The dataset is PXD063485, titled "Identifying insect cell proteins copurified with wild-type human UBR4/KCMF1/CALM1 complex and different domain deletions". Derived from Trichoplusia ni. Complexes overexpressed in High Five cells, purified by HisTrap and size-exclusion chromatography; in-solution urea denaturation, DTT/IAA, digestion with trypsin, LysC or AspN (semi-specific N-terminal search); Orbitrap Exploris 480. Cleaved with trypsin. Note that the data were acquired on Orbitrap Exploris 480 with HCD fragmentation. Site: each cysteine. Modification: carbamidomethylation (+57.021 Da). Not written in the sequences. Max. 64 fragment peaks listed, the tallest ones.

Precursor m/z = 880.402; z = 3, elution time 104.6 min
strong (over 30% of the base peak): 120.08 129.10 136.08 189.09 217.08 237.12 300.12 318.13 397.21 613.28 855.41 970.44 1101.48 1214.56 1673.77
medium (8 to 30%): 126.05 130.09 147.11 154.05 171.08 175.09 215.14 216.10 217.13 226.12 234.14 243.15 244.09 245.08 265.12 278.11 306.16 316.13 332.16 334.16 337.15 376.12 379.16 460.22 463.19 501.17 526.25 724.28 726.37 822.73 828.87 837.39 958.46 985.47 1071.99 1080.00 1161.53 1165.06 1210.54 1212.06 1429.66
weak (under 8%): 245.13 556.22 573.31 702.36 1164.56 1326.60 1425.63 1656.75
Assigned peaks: 147.11 y1 +K, 234.14 y2 +S, 397.21 y3 +Y, 526.25 y4 +E, 613.28 y5 +S, 726.37 y6 +I, 855.41 y7 +E, 970.44 y8 +D, 1101.48 y9 +M, 1214.56 y10 +L, 1429.66 y12 +SQ, 1673.77 y14 +PF, 837.39 y14++, 958.46 y16++ +NK, 1080.00 y18++ +NE, 1161.53 y19++ +Y, 1212.06 y20++ +T, 217.08 b2 +SE, 318.13 b3 +T, 724.28 b6 +YNE, 1210.54 b10, 1425.63 b12 +SQ, 129.10 y1-H2O, 130.09 y1-NH3, 1656.75 y14-NH3, 828.87 y14-NH3++, 300.12 b3-H2O, 463.19 b4-H2O, 189.09 a2, 216.10 SQ internal, 217.13 PF-CO internal, 237.12 TY-CO internal, 243.15 NK internal, 244.09 NE internal, 245.08 DE internal, 245.13 PF internal, 265.12 TY internal, 278.11 YN internal, 332.16 PFS internal, 376.12 MDE internal, 379.16 TYN internal, 460.22 PFSQ internal, 573.31 PFSQL internal, 120.08 imm(F), 136.08 imm(Y)
Top candidate: SETYNENKPFSQLMDEISEYSK
Confidence in the match: very strong, 99%
Modifications: none
Elemental formula: C114H171N27O43S
Calculated mass: 2638.1745 Da
Intensity explained: 85%
Bonds covered: 16 of 21
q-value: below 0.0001
Protein: Biorientation of chromosomes in cell division protein 1-like 1 isoform X1 (LOC113494958, A0A7E5VM79)
Species: Trichoplusia ni
Precursor neutral mass: 2638.184 Da